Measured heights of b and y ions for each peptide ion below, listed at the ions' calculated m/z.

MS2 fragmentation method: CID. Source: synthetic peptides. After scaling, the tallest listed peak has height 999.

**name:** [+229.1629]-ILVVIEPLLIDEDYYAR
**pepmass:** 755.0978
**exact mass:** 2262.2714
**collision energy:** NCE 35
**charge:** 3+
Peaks
(246.16,109) "y(2)+"
(343.25,109) "b(1)+"
(408.68,43) "y(6)++"
(409.22,304) "y(3)+"
(456.34,109) "b(2)+"
(466.19,43) "y(7)++"
(522.74,130) "y(8)++"
(555.41,260) "b(3)+"
(572.28,282) "y(4)+"
(579.28,152) "y(9)++"
(635.82,87) "y(10)++"
(654.48,434) "b(4)+"
(684.35,868) "y(11)++"
(687.31,412) "y(5)+"
(748.87,109) "y(12)++"
(767.56,239) "b(5)+"
(805.41,195) "y(13)++"
(816.35,304) "y(6)+"
(854.94,109) "y(14)++"
(896.60,803) "b(6)+"
(904.48,174) "y(15)++"
(931.38,999) "y(7)+"
(961.02,87) "y(16)++"
(993.65,43) "b(7)+"
(1044.46,673) "y(8)+"
(1106.74,130) "b(8)+"
(1157.55,130) "y(9)+"
(1219.82,109) "b(9)+"
(1270.63,22) "y(10)+"
(1332.91,65) "b(10)+"
(1367.68,130) "y(11)+"
END

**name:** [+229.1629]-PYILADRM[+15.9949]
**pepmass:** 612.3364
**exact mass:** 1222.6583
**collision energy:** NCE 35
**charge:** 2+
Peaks
(322.15,280) "y(2)+"
(327.22,10) "b(1)+"
(437.18,30) "y(3)+"
(490.29,120) "b(2)+"
(508.22,60) "y(4)+"
(529.81,639) "b(7)++"
(621.30,70) "y(5)+"
(716.45,250) "b(4)+"
(734.39,60) "y(6)+"
(787.49,190) "b(5)+"
(897.45,30) "y(7)+"
(902.52,999) "b(6)+"
(1058.62,40) "b(7)+"
END

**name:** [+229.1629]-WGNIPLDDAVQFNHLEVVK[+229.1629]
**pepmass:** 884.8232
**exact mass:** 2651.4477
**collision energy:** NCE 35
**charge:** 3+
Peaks
(287.71,10) "y(3)++"
(376.28,619) "y(1)+"
(416.25,70) "b(1)+"
(473.27,90) "b(2)+"
(475.34,400) "y(2)+"
(477.30,110) "y(6)++"
(534.32,80) "y(7)++"
(574.41,480) "y(3)+"
(587.31,220) "b(3)+"
(607.86,110) "y(8)++"
(700.40,959) "b(4)+"
(703.46,999) "y(4)+"
(721.42,90) "y(10)++"
(756.94,340) "y(11)++"
(797.45,50) "b(5)+"
(814.45,270) "y(12)++"
(816.54,709) "y(5)+"
(871.97,60) "y(13)++"
(910.53,160) "b(6)+"
(918.97,639) "b(14)++"
(928.51,40) "y(14)++"
(953.60,320) "y(6)+"
(975.51,500) "b(15)++"
(977.04,320) "y(15)++"
(1025.56,360) "b(7)+"
(1033.58,100) "y(16)++"
(1040.03,619) "b(16)++"
(1067.64,260) "y(7)+"
(1089.56,460) "b(17)++"
(1090.60,200) "y(17)++"
(1119.11,140) "y(18)++"
(1139.10,170) "b(18)++"
(1140.59,400) "b(8)+"
(1211.63,210) "b(9)+"
(1214.71,180) "y(8)+"
(1310.69,300) "b(10)+"
(1342.77,80) "y(9)+"
(1438.75,140) "b(11)+"
(1441.84,20) "y(10)+"
(1512.87,10) "y(11)+"
(1585.82,80) "b(12)+"
(1699.86,120) "b(13)+"
END

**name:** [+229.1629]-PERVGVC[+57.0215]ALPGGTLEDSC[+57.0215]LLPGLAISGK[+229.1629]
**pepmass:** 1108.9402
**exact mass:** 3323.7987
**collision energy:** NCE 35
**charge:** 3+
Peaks
(376.28,20) "y(1)+"
(433.30,40) "y(2)+"
(456.27,20) "b(2)+"
(486.31,60) "y(8)++"
(514.28,10) "b(7)++"
(520.33,100) "y(3)+"
(542.85,10) "y(9)++"
(549.80,20) "b(8)++"
(599.39,20) "y(10)++"
(606.34,50) "b(9)++"
(612.37,10) "b(3)+"
(633.41,90) "y(4)+"
(654.87,20) "b(10)++"
(683.38,20) "b(11)++"
(704.45,120) "y(5)+"
(711.44,20) "b(4)+"
(762.41,30) "b(13)++"
(768.46,10) "b(5)+"
(817.53,30) "y(6)+"
(818.96,40) "b(14)++"
(867.52,30) "b(6)+"
(874.56,50) "y(7)+"
(883.48,70) "b(15)++"
(901.50,10) "y(15)++"
(940.99,350) "b(16)++"
(952.02,10) "y(16)++"
(971.61,999) "y(8)+"
(980.53,10) "y(17)++"
(984.51,70) "b(17)++"
(1009.05,20) "y(18)++"
(1027.56,20) "b(7)+"
(1057.57,140) "y(19)++"
(1064.52,120) "b(18)++"
(1084.69,120) "y(9)+"
(1098.59,20) "b(8)+"
(1121.06,200) "b(19)++"
(1149.63,10) "y(21)++"
(1177.61,749) "b(20)++"
(1197.78,70) "y(10)+"
(1211.68,290) "b(9)+"
(1226.13,40) "b(21)++"
(1229.65,10) "y(22)++"
(1254.64,70) "b(22)++"
(1279.18,10) "y(23)++"
(1307.69,10) "y(24)++"
(1311.19,280) "b(23)++"
(1346.70,80) "b(24)++"
(1357.23,10) "y(25)++"
(1357.81,30) "y(11)+"
(1365.75,20) "b(11)+"
(1403.25,50) "b(25)++"
(1422.77,20) "b(12)+"
(1435.28,40) "y(26)++"
(1444.84,170) "y(12)+"
(1446.76,40) "b(26)++"
(1475.27,20) "b(27)++"
(1523.82,20) "b(13)+"
(1559.87,30) "y(13)+"
(1636.90,20) "b(14)+"
(1688.91,20) "y(14)+"
(1765.95,10) "b(15)+"
(1880.97,20) "b(16)+"
END

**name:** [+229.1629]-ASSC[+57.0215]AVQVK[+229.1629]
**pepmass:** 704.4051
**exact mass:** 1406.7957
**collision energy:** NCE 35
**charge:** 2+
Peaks
(301.21,219) "b(1)+"
(376.28,950) "y(1)+"
(387.26,24) "y(5)++"
(388.24,122) "b(2)+"
(475.34,609) "y(2)+"
(510.79,24) "y(7)++"
(554.31,24) "y(8)++"
(603.40,682) "y(3)+"
(635.30,585) "b(4)+"
(706.34,73) "b(5)+"
(773.51,292) "y(5)+"
(805.41,658) "b(6)+"
(933.54,999) "y(6)+"
(1020.57,146) "y(7)+"
(1032.53,682) "b(8)+"
(1107.60,512) "y(8)+"
END

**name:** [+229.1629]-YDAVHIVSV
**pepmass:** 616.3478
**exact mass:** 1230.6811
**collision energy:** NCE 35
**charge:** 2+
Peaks
(205.12,10) "y(2)+"
(304.19,10) "y(3)+"
(408.22,999) "b(5)++"
(417.27,10) "y(4)+"
(464.76,819) "b(6)++"
(508.26,30) "b(2)+"
(514.29,779) "b(7)++"
(554.33,40) "y(5)+"
(557.81,490) "b(8)++"
(678.37,130) "b(4)+"
(724.44,10) "y(7)+"
(815.42,100) "b(5)+"
(928.51,60) "b(6)+"
END

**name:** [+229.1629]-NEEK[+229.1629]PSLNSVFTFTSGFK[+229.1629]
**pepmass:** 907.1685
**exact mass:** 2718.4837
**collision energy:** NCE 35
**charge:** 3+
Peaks
(344.21,40) "b(1)+"
(376.28,160) "y(1)+"
(458.26,10) "y(6)++"
(473.26,100) "b(2)+"
(480.28,140) "b(4)++"
(523.34,110) "y(2)+"
(528.81,30) "b(5)++"
(572.32,110) "b(6)++"
(580.37,320) "y(3)+"
(582.32,20) "y(8)++"
(602.30,140) "b(3)+"
(628.87,90) "b(7)++"
(667.40,490) "y(4)+"
(685.89,270) "b(8)++"
(729.40,809) "b(9)++"
(732.39,20) "y(11)++"
(768.45,549) "y(5)+"
(778.94,999) "b(10)++"
(788.93,20) "y(12)++"
(832.45,10) "y(13)++"
(852.47,919) "b(11)++"
(880.97,210) "y(14)++"
(915.51,220) "y(6)+"
(959.56,180) "b(4)+"
(976.53,240) "b(13)++"
(1016.56,410) "y(7)+"
(1027.05,280) "b(14)++"
(1056.61,20) "b(5)+"
(1059.60,160) "y(15)++"
(1070.57,150) "b(15)++"
(1099.08,110) "b(16)++"
(1124.12,100) "y(16)++"
(1143.64,10) "b(6)+"
(1163.63,509) "y(8)+"
(1172.61,110) "b(17)++"
(1188.65,50) "y(17)++"
(1256.73,40) "b(7)+"
(1262.70,60) "y(9)+"
(1349.73,50) "y(10)+"
(1370.77,30) "b(8)+"
(1457.80,20) "b(9)+"
(1463.77,50) "y(11)+"
(1556.87,40) "b(10)+"
(1576.86,10) "y(12)+"
(1703.94,10) "b(11)+"
(1760.94,40) "y(14)+"
END